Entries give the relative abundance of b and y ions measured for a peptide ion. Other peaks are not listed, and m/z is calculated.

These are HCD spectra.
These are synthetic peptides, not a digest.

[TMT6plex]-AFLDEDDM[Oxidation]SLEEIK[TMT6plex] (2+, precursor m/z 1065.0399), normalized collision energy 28
- picco 301.207: 46 = b(1)
- picco 376.276: 100 = y(1)
- picco 448.276: 39 = b(2)
- picco 489.360: 47 = y(2)
- picco 561.360: 35 = b(3)
- picco 618.402: 36 = y(3)
- picco 676.387: 85 = b(4)
- picco 747.445: 18 = y(4)
- picco 805.429: 16 = b(5)
- picco 860.529: 10 = y(5)
- picco 920.456: 38 = b(6)
- picco 947.561: 12 = y(6)
- picco 1035.483: 44 = b(7)
- picco 1094.596: 15 = y(7)
- picco 1182.519: 4 = b(8)
- picco 1209.623: 10 = y(8)
- picco 1269.551: 2 = b(9)
- picco 1324.650: 4 = y(9)
- picco 1382.635: 2 = b(10)
- picco 1453.693: 7 = y(10)
- picco 1511.677: 3 = b(11)
- picco 1568.720: 4 = y(11)
- picco 1640.720: 3 = b(12)
- picco 1753.804: 3 = b(13)

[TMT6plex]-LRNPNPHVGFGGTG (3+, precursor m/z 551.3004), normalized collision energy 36
- picco 177.087: 12 = y(2)
- picco 412.751: 16 = b(5)²⁺
- picco 461.277: 28 = b(6)²⁺
- picco 529.806: 100 = b(7)²⁺
- picco 579.341: 25 = b(8)²⁺
- picco 607.851: 44 = b(9)²⁺
- picco 681.386: 12 = b(10)²⁺
- picco 709.896: 12 = b(11)²⁺
- picco 738.407: 16 = b(12)²⁺
- picco 824.494: 6 = b(5)

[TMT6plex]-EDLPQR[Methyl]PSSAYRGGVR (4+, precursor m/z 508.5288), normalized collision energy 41
- picco 175.119: 27 = y(1)
- picco 274.187: 2 = y(2)
- picco 331.209: 3 = y(3)
- picco 350.521: 2 = y(10)³⁺
- picco 354.201: 2 = y(6)²⁺
- picco 359.213: 11 = b(1)
- picco 388.230: 34 = y(4)
- picco 389.720: 3 = y(7)²⁺
- picco 407.227: 1 = y(11)³⁺
- picco 433.236: 5 = y(8)²⁺
- picco 474.240: 100 = b(2)
- picco 476.752: 9 = y(9)²⁺
- picco 482.264: 11 = y(13)³⁺
- picco 491.780: 8 = b(6)²⁺
- picco 519.958: 52 = y(14)³⁺
- picco 525.278: 54 = y(10)²⁺
- picco 540.306: 9 = b(7)²⁺
- picco 548.628: 1 = b(12)³⁺
- picco 558.301: 5 = y(15)³⁺
- picco 583.822: 2 = b(8)²⁺
- picco 586.643: 3 = b(14)³⁺
- picco 587.324: 39 = b(3)
- picco 610.336: 2 = y(11)²⁺
- picco 619.665: 3 = b(15)³⁺
- picco 627.338: 13 = b(9)²⁺
- picco 662.857: 11 = b(10)²⁺
- picco 684.377: 2 = b(4)
- picco 722.892: 2 = y(13)²⁺
- picco 744.388: 2 = b(11)²⁺
- picco 812.435: 3 = b(5)

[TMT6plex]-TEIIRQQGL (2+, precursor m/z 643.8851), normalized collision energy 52
- picco 132.102: 9 = y(1)
- picco 189.123: 6 = y(2)
- picco 331.218: 18 = b(1)
- picco 414.259: 1 = y(7)²⁺
- picco 421.768: 1 = b(5)²⁺
- picco 460.260: 100 = b(2)
- picco 573.345: 40 = b(3)
- picco 601.342: 4 = y(5)
- picco 686.429: 7 = b(4)
- picco 714.426: 4 = y(6)
- picco 827.510: 2 = y(7)

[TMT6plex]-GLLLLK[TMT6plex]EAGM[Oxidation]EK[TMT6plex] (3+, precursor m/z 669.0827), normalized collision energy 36
- picco 287.192: 28 = b(1)
- picco 376.276: 72 = y(1)
- picco 400.276: 46 = b(2)
- picco 505.318: 36 = y(2)
- picco 513.360: 51 = b(3)
- picco 548.897: 54 = b(6)²⁺
- picco 613.418: 100 = b(7)²⁺
- picco 626.444: 59 = b(4)
- picco 633.860: 13 = y(7)²⁺
- picco 648.936: 62 = b(8)²⁺
- picco 652.354: 5 = y(3)
- picco 677.447: 36 = b(9)²⁺
- picco 690.402: 13 = y(8)²⁺
- picco 709.375: 13 = y(4)
- picco 739.528: 33 = b(5)
- picco 746.944: 10 = y(9)²⁺
- picco 750.965: 8 = b(10)²⁺
- picco 780.412: 21 = y(5)
- picco 803.486: 10 = y(10)²⁺
- picco 815.486: 18 = b(11)²⁺
- picco 860.028: 8 = y(11)²⁺
- picco 909.455: 10 = y(6)
- picco 1296.865: 5 = b(8)

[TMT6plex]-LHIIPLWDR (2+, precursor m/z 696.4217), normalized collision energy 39
- picco 175.119: 100 = y(1)
- picco 290.146: 6 = y(2)
- picco 343.254: 83 = b(1)
- picco 353.744: 7 = b(4)²⁺
- picco 402.271: 6 = b(5)²⁺
- picco 458.813: 3 = b(6)²⁺
- picco 476.225: 6 = y(3)
- picco 480.313: 88 = b(2)
- picco 525.298: 9 = y(8)²⁺
- picco 589.309: 2 = y(4)
- picco 593.397: 76 = b(3)
- picco 686.362: 58 = y(5)
- picco 706.481: 60 = b(4)
- picco 799.446: 39 = y(6)
- picco 803.534: 2 = b(5)
- picco 912.530: 35 = y(7)
- picco 916.618: 7 = b(6)
- picco 1049.589: 44 = y(8)
- picco 1217.724: 8 = b(8)

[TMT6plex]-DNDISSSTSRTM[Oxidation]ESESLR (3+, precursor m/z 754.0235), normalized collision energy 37
- picco 175.119: 59 = y(1)
- picco 288.203: 4 = y(2)
- picco 345.197: 22 = b(1)
- picco 375.235: 33 = y(3)
- picco 459.240: 7 = b(2)
- picco 504.278: 4 = y(4)
- picco 574.267: 100 = b(3)
- picco 591.310: 26 = y(5)
- picco 646.818: 15 = b(10)²⁺
- picco 687.351: 22 = b(4)
- picco 697.341: 4 = b(11)²⁺
- picco 720.352: 15 = y(6)
- picco 774.383: 19 = b(5)
- picco 787.360: 4 = y(14)²⁺
- picco 835.380: 7 = b(13)²⁺
- picco 843.902: 15 = y(15)²⁺
- picco 861.415: 15 = b(6)
- picco 943.418: 7 = b(15)²⁺
- picco 948.447: 7 = b(7)
- picco 958.437: 4 = y(17)²⁺
- picco 968.435: 7 = y(8)
- picco 986.934: 7 = b(16)²⁺
- picco 1043.476: 7 = b(17)²⁺

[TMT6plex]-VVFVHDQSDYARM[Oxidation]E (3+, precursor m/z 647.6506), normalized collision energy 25
- picco 148.060: 9 = y(1)
- picco 295.096: 4 = y(2)
- picco 406.255: 80 = b(5)²⁺
- picco 428.307: 5 = b(2)
- picco 451.197: 9 = y(3)
- picco 463.768: 100 = b(6)²⁺
- picco 522.234: 7 = y(4)
- picco 527.798: 77 = b(7)²⁺
- picco 571.314: 30 = b(8)²⁺
- picco 575.375: 30 = b(3)
- picco 628.827: 66 = b(9)²⁺
- picco 634.254: 46 = y(10)²⁺
- picco 674.444: 96 = b(4)
- picco 685.297: 38 = y(5)
- picco 710.359: 9 = b(10)²⁺
- picco 745.878: 11 = b(11)²⁺
- picco 800.324: 15 = y(6)
- picco 811.503: 12 = b(5)
- picco 823.928: 7 = b(12)²⁺
- picco 887.356: 31 = y(7)
- picco 1015.415: 19 = y(8)
- picco 1130.442: 31 = y(9)

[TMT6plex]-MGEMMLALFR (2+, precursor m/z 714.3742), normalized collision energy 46
- picco 175.119: 69 = y(1)
- picco 322.187: 13 = y(2)
- picco 361.211: 17 = b(1)
- picco 418.232: 17 = b(2)
- picco 435.271: 7 = y(3)
- picco 506.309: 8 = y(4)
- picco 547.275: 80 = b(3)
- picco 619.393: 6 = y(5)
- picco 678.315: 100 = b(4)
- picco 750.433: 4 = y(6)
- picco 809.356: 81 = b(5)
- picco 881.474: 9 = y(7)
- picco 922.440: 26 = b(6)
- picco 993.477: 10 = b(7)
- picco 1067.538: 6 = y(9)

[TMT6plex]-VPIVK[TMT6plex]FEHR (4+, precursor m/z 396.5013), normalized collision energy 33
- picco 156.593: 1 = y(2)²⁺
- picco 175.119: 17 = y(1)
- picco 294.648: 3 = y(4)²⁺
- picco 312.178: 30 = y(2)
- picco 329.239: 100 = b(1)
- picco 426.291: 8 = b(2)
- picco 441.220: 7 = y(3)
- picco 473.277: 56 = y(5)²⁺
- picco 498.355: 16 = b(5)²⁺
- picco 522.811: 43 = y(6)²⁺
- picco 539.375: 43 = b(3)
- picco 571.889: 1 = b(6)²⁺
- picco 579.353: 4 = y(7)²⁺
- picco 588.289: 14 = y(4)
- picco 636.410: 1 = b(7)²⁺

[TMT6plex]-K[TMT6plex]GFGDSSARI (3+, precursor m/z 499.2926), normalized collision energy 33
- picco 132.102: 9 = y(1)
- picco 288.203: 2 = y(2)
- picco 294.218: 9 = b(1)²⁺
- picco 322.728: 7 = b(2)²⁺
- picco 396.263: 10 = b(3)²⁺
- picco 424.773: 3 = b(4)²⁺
- picco 446.272: 6 = y(4)
- picco 482.287: 100 = b(5)²⁺
- picco 525.803: 14 = b(6)²⁺
- picco 533.304: 48 = y(5)
- picco 569.319: 31 = b(7)²⁺
- picco 604.837: 29 = b(8)²⁺
- picco 705.353: 8 = y(7)
- picco 909.442: 6 = y(9)

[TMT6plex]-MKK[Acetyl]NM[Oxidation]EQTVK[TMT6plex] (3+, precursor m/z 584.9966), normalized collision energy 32
- picco 376.276: 80 = y(1)
- picco 387.231: 17 = b(4)²⁺
- picco 460.748: 29 = b(5)²⁺
- picco 475.344: 63 = y(2)
- picco 489.306: 30 = b(2)
- picco 525.270: 22 = b(6)²⁺
- picco 576.392: 100 = y(3)
- picco 589.299: 8 = b(7)²⁺
- picco 639.823: 11 = b(8)²⁺
- picco 659.411: 26 = b(3)
- picco 704.450: 52 = y(4)
- picco 773.454: 25 = b(4)
- picco 833.493: 29 = y(5)

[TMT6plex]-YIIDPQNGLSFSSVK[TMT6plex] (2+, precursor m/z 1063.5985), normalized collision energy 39
- picco 376.276: 38 = y(1)
- picco 393.234: 79 = b(1)
- picco 475.344: 13 = y(2)
- picco 506.318: 60 = b(2)
- picco 562.376: 14 = y(3)
- picco 619.402: 21 = b(3)
- picco 649.408: 18 = y(4)
- picco 734.429: 100 = b(4)
- picco 796.477: 8 = y(5)
- picco 883.509: 16 = y(6)
- picco 959.540: 3 = b(6)
- picco 996.593: 3 = y(7)
- picco 1053.614: 7 = y(8)
- picco 1073.583: 2 = b(7)
- picco 1130.604: 3 = b(8)
- picco 1167.657: 6 = y(9)
- picco 1243.688: 2 = b(9)
- picco 1392.768: 22 = y(11)
- picco 1507.795: 3 = y(12)